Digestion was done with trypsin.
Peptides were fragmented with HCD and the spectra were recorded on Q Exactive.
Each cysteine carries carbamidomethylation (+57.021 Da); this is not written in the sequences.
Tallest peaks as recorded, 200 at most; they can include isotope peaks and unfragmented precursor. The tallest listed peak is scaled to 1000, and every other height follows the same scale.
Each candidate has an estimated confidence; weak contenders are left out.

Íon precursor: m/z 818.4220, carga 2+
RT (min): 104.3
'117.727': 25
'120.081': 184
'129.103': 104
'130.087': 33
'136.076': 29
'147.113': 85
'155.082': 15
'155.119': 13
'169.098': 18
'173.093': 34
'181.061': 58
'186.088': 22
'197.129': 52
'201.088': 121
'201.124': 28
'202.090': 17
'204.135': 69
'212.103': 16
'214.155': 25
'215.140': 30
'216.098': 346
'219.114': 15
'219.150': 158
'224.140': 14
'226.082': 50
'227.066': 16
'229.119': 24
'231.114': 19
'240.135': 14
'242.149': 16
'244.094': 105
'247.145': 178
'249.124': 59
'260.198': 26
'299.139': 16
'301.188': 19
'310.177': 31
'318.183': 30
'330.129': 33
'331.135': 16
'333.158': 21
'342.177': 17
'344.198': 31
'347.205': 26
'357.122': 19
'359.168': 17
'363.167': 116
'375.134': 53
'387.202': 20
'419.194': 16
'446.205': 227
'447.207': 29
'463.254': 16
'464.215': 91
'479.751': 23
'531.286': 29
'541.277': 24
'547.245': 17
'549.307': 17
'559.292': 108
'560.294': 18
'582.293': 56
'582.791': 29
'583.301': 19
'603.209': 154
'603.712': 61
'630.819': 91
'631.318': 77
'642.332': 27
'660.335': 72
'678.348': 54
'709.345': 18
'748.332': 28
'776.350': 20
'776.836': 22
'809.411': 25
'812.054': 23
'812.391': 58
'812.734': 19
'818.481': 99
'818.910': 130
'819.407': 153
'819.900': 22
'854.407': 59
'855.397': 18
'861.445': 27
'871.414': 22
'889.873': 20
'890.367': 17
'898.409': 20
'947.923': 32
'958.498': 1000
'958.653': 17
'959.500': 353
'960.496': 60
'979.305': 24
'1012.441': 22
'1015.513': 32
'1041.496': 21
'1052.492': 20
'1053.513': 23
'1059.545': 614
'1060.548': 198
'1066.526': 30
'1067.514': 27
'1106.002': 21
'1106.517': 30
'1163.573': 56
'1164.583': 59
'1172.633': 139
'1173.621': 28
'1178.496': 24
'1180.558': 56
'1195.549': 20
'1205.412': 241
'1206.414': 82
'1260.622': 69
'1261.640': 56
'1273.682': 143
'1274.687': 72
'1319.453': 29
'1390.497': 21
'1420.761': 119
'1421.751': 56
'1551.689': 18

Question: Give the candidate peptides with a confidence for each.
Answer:
1. SQFTITPGSEQIRAT (confidence 99%)

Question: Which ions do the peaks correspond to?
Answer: [(347.205, "y3+"), (861.445, "y8+"), (958.498, "y9+"), (479.751, "y9++"), (1059.545, "y10+"), (1172.633, "y11+"), (1273.682, "y12+"), (216.098, "b2+"), (363.167, "b3+"), (464.215, "b4+"), (678.348, "b6+"), (173.093, "y2-H2O+"), (446.205, "b4-H2O+"), (559.292, "b5-H2O+"), (660.335, "b6-H2O+"), (809.411, "parent-H2O++"), (155.082, "PG internal"), (197.129, "TI-H2O internal"), (214.155, "QI-CO internal"), (215.140, "TI internal"), (231.114, "FT-H2O internal"), (242.149, "QI internal"), (249.124, "FT internal"), (463.254, "FTIT internal"), (120.081, "imm(F)"), (447.207, "b4-H2O+ 13C"), (560.294, "b5-H2O+ 13C"), (959.500, "y9+ 13C"), (960.496, "y9+ 13C2"), (1060.548, "y10+ 13C"), (1274.687, "y12+ 13C")]

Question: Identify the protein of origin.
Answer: Aconitate hydratase, mitochondrial (Aco2, Q99KI0), residues 412 to 426.

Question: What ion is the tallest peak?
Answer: Peak m/z 958.498 -> y9+: the last 9 residues (PGSEQIRAT), charge 1+.

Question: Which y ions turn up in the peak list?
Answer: y3, y8, y9, y10, y11 and y12.